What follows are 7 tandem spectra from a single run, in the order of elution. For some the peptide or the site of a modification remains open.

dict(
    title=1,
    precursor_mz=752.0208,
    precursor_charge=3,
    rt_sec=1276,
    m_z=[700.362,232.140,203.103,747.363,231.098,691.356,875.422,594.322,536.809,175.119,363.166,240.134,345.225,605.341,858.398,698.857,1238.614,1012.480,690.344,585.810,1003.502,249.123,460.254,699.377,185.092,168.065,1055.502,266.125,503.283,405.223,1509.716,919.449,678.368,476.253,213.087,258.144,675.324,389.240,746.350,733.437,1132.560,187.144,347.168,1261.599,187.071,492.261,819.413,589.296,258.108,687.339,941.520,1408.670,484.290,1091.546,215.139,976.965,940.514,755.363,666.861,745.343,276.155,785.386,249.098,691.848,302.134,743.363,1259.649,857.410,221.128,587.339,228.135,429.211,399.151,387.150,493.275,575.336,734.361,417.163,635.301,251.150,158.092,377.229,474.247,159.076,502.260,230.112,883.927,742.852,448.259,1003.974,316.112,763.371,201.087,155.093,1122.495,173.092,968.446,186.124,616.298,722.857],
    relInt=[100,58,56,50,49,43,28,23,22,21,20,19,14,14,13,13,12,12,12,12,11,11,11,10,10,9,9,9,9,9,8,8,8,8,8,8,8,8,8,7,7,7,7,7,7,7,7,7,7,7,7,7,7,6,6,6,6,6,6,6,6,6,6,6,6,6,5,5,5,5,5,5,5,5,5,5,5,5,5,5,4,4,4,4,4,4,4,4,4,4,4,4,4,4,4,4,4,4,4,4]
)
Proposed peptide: TEADAEKTFEEKQGTEIDGR
Certainty: very high
Modifications: none
Calculated mass: 2253.0397 Da
Precursor error: +0.4 ppm
Intensity explained: 50%
What each peak is:
  232.14 y(2)
  203.10 a(2)
  747.36 y(7)
  231.10 b(2)
  875.42 y(8)
  175.12 y(1)
  240.13 int. EK-H2O
  858.40 y(8)-NH3
  1012.48 y(18)++
  690.34 y(6)
  249.12 int. TF
  460.25 y(4)
  1509.72 y(13)
  919.45 y(16)++
  213.09 b(2)-H2O
  258.14 int. EK
  675.32 y(18)+++
  746.35 precursor-NH3+++
  1132.56 y(10)
  347.17 y(3)
  1261.60 y(11)
  187.07 int. AD
  819.41 y(14)++
  589.30 y(5)
  258.11 int. ADA
  1408.67 y(12)
  976.97 y(17)++
  755.36 y(13)++
  745.34 b(7)
  302.13 b(3)
  857.41 y(8)-H2O
  221.13 int. TF-CO
  429.21 y(8)-H2O++
  399.15 b(4)-H2O
  387.15 int. EADA
  417.16 b(4)
  158.09 y(1)-NH3
  159.08 int. GT
  502.26 y(9)++
  883.93 y(15)++
  1003.97 y(18)-NH3++
  316.11 int. EAD
  201.09 int. EA
  1122.50 b(10)
  173.09 int. EA-CO
  968.45 y(17)-NH3++

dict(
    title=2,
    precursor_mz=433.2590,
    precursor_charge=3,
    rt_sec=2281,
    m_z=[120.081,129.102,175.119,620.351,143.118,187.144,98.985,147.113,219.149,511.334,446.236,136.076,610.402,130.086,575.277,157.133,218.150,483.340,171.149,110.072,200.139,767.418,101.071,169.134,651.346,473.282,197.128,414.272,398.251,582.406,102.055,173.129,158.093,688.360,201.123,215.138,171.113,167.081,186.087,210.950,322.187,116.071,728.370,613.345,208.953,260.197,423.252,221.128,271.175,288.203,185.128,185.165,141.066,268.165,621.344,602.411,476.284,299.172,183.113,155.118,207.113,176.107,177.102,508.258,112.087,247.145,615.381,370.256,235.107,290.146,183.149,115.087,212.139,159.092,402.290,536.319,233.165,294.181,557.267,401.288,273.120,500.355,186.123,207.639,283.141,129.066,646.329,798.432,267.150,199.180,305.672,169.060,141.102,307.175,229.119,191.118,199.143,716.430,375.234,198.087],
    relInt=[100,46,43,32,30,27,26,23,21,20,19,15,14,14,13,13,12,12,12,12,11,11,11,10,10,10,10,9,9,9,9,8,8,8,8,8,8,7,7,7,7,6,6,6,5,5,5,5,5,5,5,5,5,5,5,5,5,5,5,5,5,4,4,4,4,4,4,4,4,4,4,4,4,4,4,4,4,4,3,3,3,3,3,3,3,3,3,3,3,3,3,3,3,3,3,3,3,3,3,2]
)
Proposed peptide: RGALIVLEGVDR
Certainty: very high
Modifications: none
Calculated mass: 1296.7514 Da
Precursor error: +2.9 ppm
Intensity explained: 20%
What each peak is:
  175.12 y(1)
  511.33 b(5)
  446.24 y(4)
  610.40 b(6)
  575.28 y(5)
  483.34 a(5)
  398.25 b(4)
  582.41 a(6)
  102.06 Imm-E
  158.09 y(1)-NH3
  688.36 y(6)
  112.09 Imm-R-NH3
  370.26 a(4)
  290.15 y(2)
  557.27 y(5)-H2O
  273.12 y(2)-NH3
  191.12 b(4)-NH3++

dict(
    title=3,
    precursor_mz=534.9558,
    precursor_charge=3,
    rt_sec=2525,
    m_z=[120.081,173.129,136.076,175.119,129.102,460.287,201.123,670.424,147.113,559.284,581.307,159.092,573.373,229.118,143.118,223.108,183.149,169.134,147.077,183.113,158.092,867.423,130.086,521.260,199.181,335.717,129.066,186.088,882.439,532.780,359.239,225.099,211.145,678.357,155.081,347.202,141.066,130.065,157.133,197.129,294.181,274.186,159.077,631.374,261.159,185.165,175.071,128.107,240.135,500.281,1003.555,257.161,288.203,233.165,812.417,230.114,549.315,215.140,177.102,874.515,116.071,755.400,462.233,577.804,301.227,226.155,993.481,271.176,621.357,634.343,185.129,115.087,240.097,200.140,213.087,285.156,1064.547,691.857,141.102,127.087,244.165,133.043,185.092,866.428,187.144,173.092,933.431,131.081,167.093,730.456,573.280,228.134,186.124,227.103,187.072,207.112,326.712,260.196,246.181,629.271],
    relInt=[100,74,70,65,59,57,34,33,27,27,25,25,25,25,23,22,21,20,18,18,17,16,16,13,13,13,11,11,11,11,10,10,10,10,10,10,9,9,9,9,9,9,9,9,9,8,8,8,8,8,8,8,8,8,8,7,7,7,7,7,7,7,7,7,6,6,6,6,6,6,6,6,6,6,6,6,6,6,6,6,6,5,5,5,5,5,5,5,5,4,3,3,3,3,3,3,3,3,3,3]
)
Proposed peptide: LDNEKEGFPITAIR
Certainty: very high
Modifications: none
Calculated mass: 1601.8413 Da
Precursor error: +2.6 ppm
Intensity explained: 31%
What each peak is:
  120.08 Imm-F
  175.12 y(1)
  460.29 y(4)
  201.12 a(2)
  670.42 y(6)
  573.37 y(5)
  229.12 b(2)
  158.09 y(1)-NH3
  335.72 y(6)++
  359.24 y(3)
  1003.56 y(9)
  288.20 y(2)
  874.52 y(8)
  462.23 int. KEGF
  271.18 y(2)-NH3
  933.43 b(8)
  326.71 y(6)-H2O++

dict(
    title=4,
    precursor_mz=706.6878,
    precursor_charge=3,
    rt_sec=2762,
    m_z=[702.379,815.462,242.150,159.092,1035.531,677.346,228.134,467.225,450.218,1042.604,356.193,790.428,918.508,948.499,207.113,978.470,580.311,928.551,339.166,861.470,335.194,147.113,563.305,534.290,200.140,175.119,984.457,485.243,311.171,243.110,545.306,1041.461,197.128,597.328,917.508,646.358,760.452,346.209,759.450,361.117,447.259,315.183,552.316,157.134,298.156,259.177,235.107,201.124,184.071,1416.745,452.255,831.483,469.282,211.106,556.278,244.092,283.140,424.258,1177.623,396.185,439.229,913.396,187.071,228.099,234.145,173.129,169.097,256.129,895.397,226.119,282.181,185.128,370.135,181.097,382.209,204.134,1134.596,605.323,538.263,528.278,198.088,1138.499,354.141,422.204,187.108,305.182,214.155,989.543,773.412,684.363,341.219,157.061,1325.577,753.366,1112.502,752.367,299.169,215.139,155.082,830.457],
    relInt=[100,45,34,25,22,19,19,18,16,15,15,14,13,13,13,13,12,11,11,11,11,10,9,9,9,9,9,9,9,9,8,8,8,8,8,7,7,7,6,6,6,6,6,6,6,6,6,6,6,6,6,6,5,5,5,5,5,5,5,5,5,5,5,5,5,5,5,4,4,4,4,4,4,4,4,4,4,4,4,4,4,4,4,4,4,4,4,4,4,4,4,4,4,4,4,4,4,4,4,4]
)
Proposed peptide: GSGGEWKGPQVSSALNLDTSK
Certainty: very high
Modifications: none
Calculated mass: 2117.0389 Da
Precursor error: +1.3 ppm
Intensity explained: 24%
What each peak is:
  159.09 y(3)-H2O++
  1035.53 y(10)
  677.35 y(6)
  450.22 y(4)
  790.43 y(7)
  948.50 y(9)
  861.47 y(8)
  335.19 y(3)
  147.11 y(1)
  563.31 y(5)
  984.46 b(10)
  184.07 b(3)-H2O
  1416.75 y(14)
  244.09 int. GGE
  283.14 int. GPQ
  234.15 y(2)
  370.14 b(5)-H2O
  382.21 int. GPQV
  1134.60 y(11)
  773.41 y(7)-NH3
  341.22 int. LNL
  299.17 int. ALN

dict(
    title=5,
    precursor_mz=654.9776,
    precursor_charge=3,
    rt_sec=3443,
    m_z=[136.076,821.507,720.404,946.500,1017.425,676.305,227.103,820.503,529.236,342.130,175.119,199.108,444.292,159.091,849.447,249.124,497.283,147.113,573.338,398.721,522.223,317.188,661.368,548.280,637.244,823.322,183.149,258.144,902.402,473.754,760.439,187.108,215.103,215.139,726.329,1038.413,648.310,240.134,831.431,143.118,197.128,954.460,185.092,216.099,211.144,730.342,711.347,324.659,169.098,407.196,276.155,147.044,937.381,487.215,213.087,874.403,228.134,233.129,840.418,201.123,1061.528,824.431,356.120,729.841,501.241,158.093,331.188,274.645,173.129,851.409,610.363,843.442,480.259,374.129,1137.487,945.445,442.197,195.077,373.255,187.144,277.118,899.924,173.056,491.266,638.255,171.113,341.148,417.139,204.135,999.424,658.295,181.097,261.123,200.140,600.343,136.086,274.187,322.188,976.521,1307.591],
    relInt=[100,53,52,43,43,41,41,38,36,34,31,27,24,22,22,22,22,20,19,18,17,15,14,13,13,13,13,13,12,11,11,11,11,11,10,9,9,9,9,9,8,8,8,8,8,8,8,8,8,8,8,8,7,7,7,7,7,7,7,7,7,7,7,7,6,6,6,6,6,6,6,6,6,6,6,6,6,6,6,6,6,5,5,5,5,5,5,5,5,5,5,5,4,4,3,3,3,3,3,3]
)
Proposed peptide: ERNEFPEDPEFEAVVR
Certainty: very high
Modifications: none
Calculated mass: 1961.9119 Da
Precursor error: -0.5 ppm
Intensity explained: 33%
What each peak is:
  720.40 y(6)
  946.50 y(8)
  1017.43 b(8)
  676.31 b(5)
  529.24 b(4)
  342.13 int. PED
  175.12 y(1)
  444.29 y(4)
  849.45 y(7)
  573.34 y(5)
  902.40 b(7)
  473.75 y(8)++
  648.31 a(5)
  831.43 y(7)-H2O
  874.40 a(7)
  1061.53 y(9)
  501.24 a(4)
  158.09 y(1)-NH3
  373.26 y(3)
  999.42 b(8)-H2O
  658.30 b(5)-H2O
  274.19 y(2)

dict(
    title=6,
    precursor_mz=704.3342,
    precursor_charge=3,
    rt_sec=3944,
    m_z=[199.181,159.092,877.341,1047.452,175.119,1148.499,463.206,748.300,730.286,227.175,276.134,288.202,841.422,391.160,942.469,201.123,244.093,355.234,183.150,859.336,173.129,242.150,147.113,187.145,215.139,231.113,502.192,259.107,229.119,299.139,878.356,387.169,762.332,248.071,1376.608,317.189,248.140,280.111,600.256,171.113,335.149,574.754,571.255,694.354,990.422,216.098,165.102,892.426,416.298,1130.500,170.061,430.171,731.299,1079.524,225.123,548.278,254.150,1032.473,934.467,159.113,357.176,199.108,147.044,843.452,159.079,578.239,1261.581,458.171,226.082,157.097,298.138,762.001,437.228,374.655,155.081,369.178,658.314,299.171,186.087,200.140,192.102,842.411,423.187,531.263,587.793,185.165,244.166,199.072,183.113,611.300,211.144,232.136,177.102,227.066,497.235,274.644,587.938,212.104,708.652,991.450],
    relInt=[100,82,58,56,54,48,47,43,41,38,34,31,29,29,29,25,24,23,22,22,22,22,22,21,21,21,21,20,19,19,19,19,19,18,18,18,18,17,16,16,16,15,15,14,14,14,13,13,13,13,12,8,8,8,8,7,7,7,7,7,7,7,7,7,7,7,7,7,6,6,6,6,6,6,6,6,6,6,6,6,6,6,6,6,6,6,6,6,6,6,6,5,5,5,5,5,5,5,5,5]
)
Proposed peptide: not identified

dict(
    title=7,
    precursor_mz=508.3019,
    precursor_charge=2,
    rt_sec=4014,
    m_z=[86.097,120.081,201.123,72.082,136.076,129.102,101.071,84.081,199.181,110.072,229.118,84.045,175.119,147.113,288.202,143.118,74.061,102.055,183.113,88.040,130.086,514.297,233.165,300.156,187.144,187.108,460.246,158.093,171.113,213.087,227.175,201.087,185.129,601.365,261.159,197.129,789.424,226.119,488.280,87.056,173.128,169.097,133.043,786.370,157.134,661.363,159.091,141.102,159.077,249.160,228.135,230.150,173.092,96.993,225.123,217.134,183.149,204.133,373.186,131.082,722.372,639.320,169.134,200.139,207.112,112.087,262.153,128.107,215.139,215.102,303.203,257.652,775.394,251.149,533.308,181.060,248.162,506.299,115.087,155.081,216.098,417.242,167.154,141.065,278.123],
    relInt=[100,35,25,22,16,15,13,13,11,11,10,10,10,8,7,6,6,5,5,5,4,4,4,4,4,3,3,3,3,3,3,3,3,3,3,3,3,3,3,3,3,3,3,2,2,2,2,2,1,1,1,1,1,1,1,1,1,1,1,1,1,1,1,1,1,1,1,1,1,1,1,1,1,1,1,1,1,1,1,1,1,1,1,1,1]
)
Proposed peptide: LLQFPELR
Certainty: very high
Modifications: none
Calculated mass: 1014.5862 Da
Precursor error: +3.0 ppm
Intensity explained: 46%
What each peak is:
  86.10 Imm-L/I
  120.08 Imm-F
  101.07 Imm-Q
  199.18 a(2)
  84.05 Imm-E-H2O
  175.12 y(1)
  288.20 y(2)
  102.06 Imm-E
  514.30 y(4)
  158.09 y(1)-NH3
  227.18 b(2)
  789.42 y(6)
  661.36 y(5)
  373.19 int. QFP
  112.09 Imm-R-NH3
  257.65 y(4)++
  417.24 y(3)

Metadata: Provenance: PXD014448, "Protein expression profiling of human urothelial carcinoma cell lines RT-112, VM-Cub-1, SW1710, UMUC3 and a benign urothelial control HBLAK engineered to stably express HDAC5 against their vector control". The sample was obtained from Homo sapiens. Experimental condition: strain: HBLAK; material: cultured cells; genotype: empty vector control; health: benign urothelial; medium: CnT-Prime epithelial culture medium. Digestion protease: trypsin. Instrument: Q Exactive; fragmentation: HCD.